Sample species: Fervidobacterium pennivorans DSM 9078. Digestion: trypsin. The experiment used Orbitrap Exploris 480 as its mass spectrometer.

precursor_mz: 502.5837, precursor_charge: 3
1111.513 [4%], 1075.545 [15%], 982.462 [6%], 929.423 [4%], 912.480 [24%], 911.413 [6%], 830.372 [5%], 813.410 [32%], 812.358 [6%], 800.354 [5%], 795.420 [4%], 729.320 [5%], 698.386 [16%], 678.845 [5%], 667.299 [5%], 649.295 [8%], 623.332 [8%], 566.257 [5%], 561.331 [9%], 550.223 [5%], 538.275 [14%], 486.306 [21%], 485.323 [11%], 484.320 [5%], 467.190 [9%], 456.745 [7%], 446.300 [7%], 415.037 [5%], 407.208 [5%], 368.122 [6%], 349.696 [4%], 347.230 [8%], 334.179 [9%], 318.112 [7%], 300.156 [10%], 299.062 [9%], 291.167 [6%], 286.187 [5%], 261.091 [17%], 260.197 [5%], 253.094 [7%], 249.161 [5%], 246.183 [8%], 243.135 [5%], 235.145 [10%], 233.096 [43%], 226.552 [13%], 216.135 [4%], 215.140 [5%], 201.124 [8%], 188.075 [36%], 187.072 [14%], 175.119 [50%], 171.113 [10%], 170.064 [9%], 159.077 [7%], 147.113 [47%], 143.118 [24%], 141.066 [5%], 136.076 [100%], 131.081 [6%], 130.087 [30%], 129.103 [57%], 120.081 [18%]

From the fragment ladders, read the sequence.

The precursor, m/z 502.5837 with charge state 3+, has neutral mass 1504.729 Da.

For the y series, read from the C-terminus and start from water plus a proton (19.018):
y1 147.113: +128.095 = K
y2 246.183: +99.070 = V
y3 347.230: +101.047 = T
y4 446.300: +99.070 = V
y5 561.331: +115.031 = D
y6 698.386: +137.055 = H
y7 813.410: +115.024 = D
y8 912.480: +99.070 = V
y9 1075.545: +163.065 = Y
From the last y ion up to MH+: 430.19 = a gap that this step does not resolve

Reading from the N-terminal end, the b series starts at a proton (1.007):
b2 261.091: +260.084 = perhaps E + M (order unknown)
b3 318.112: +57.021 = G

Between the cleavages of b 318.112 and y 1075.545, by the precursor mass: 113.09 = L/I

Together the steps give {260.084}GLYVDHDVTVK, with each open stretch written as its mass. Read L as L or I.

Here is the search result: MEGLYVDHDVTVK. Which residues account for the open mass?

260.084: ME, 260.083 by calculation
Calculated mass 1504.723 Da; observed 1504.729 Da.

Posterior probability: 0.99
Identified fragments:
129.103  y1-H2O
130.087  y1-NH3
136.076  immonium Y
143.118  internal GL-CO
147.113  y1
159.077  internal EG-CO
171.113  internal GL
187.072  internal EG
201.124  internal VT
215.140  y4-NH3++
233.096  a2
246.183  y2
253.094  internal DH
261.091  b2
300.156  internal EGL
318.112  b3
334.179  internal GLY
347.230  y3
349.696  y6++
368.122  internal DHD
407.208  y7++
446.300  y4
456.745  y8++
467.190  internal VDHD
538.275  y9++
561.331  y5
623.332  y11++
678.845  y12-H2O++
698.386  y6
813.410  y7
912.480  y8
1075.545  y9